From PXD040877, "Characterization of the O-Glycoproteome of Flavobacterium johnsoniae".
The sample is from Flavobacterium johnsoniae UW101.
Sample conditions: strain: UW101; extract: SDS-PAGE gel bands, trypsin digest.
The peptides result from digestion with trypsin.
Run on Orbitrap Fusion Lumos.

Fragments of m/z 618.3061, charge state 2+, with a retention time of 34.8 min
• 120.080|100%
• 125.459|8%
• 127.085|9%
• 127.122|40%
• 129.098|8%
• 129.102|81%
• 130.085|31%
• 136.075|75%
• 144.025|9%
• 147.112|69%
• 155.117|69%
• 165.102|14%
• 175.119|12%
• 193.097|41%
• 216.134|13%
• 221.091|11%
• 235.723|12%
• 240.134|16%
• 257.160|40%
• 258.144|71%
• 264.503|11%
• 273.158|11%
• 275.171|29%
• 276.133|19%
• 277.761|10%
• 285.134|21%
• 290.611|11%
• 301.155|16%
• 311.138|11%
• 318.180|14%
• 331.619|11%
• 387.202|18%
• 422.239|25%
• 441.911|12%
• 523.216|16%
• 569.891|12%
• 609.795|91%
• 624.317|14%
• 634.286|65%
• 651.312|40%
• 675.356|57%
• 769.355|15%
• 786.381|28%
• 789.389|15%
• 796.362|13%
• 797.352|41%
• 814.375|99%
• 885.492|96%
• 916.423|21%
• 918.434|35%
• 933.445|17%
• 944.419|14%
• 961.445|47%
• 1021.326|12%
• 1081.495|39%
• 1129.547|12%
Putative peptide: (+26)-KYEGFYFQK (confidence 90%)
Modified residues: an acetaldehyde adduct on the N-terminus
Explained intensity: 71%
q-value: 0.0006
Protein match: Peptidoglycan glycosyltransferase (Fjoh_1455, A5FJX5)
Location: 132-140
Neutral mass: 1234.598 Da
Residues whose order the peaks leave open: G4-F5
Ion assignments: immonium F at 120.080, a(1) at 127.122, y(1)-18 at 129.102, y(1)-17 at 130.085, immonium Y at 136.075, y(1) at 147.112, b(1) at 155.117, y(2)-18 at 257.160, y(2)-17 at 258.144, y(2) at 275.171, int. FQ at 276.133, b(2)-17 at 301.155, int. FY at 311.138, b(2) at 318.180, y(3) at 422.239, parent-17^2 at 609.795, b(5)-17 at 634.286, b(5) at 651.312, a(6) at 786.381, y(6) at 789.389, b(6)-18 at 796.362, b(6)-17 at 797.352, b(6) at 814.375, y(7) at 918.434, a(7) at 933.445, b(7)-17 at 944.419, b(7) at 961.445, y(8) at 1081.495